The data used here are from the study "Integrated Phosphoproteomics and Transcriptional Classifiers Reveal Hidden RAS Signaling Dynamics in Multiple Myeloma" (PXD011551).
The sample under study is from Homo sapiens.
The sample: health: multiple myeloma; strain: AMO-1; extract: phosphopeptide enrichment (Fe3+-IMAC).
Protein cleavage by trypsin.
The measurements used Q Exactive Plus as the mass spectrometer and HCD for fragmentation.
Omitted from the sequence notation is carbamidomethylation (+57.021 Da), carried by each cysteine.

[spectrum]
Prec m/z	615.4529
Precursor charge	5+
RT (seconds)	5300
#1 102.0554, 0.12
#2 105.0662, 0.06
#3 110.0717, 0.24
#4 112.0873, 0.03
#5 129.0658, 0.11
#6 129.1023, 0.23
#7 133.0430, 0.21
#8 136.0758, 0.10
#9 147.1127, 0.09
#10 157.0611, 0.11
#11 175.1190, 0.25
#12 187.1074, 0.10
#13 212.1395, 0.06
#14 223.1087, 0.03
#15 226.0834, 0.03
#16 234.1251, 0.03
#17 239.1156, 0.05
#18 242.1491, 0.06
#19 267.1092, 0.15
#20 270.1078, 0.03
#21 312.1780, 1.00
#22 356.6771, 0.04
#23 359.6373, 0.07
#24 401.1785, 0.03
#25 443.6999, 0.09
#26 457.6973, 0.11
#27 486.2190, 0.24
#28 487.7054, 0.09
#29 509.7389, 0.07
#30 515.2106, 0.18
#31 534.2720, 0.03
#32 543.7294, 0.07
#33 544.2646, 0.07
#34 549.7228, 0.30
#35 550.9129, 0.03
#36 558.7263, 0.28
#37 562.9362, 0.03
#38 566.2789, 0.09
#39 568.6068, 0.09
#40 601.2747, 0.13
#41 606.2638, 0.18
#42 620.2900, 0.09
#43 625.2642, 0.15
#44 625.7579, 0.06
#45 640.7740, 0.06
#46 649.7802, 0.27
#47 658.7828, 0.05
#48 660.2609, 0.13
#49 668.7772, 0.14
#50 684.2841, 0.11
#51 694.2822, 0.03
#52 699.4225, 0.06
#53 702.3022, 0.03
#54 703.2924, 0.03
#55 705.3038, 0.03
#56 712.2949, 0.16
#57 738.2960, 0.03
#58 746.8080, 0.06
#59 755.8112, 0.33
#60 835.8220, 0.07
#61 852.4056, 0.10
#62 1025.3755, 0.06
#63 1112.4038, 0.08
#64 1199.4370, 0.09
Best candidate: HEAGRS(+79.97)PVDSLSSCSSSYDGSDREDHR
Confidence: 0.99
Mods: phosphorylation on S6
Mass error: +0.5 ppm
Intensity explained: 72%
Source protein: Myocyte-specific enhancer factor 2C (MEF2C, Q06413)
Protein positions: 414-440
Precursor neutral mass: 3072.228 Da
Order not fixed by the main ion series: H1-E2, A3-S6, P7-V8, L11-S12, G20-D22, R23-D25
Ions assigned: 312.1780 is y2; 755.8112 is y13^2; 549.7228 is b10-18^2; 558.7263 is b10^2; 649.7802 is b12-18^2; 175.1190 is y1; 110.0717 is immonium H; 486.2190 is y8^2; 133.0430 is immonium C(cam); 515.2106 is b9^2; 606.2638 is b11-18^2; 712.2949 is y12^2; 267.1092 is b2; 625.2642 is y10^2; 668.7772 is y11^2; 660.2609 is y11-17^2; 102.0554 is immonium E; 129.0658 is int. AG; 457.6973 is b8^2; 136.0758 is immonium Y; 620.2900 is b6-98; 566.2789 is b11-98^2; 543.7294 is y9^2; 835.8220 is y14^2; 509.7389 is b10-98^2; 359.6373 is b6^2; 746.8080 is y13-18^2; 239.1156 is a2; 658.7828 is b12^2; 356.6771 is y5^2; 401.1785 is int. DRE; 702.3022 is b13^2; 703.2924 is y12-18^2; 112.0873 is immonium R-17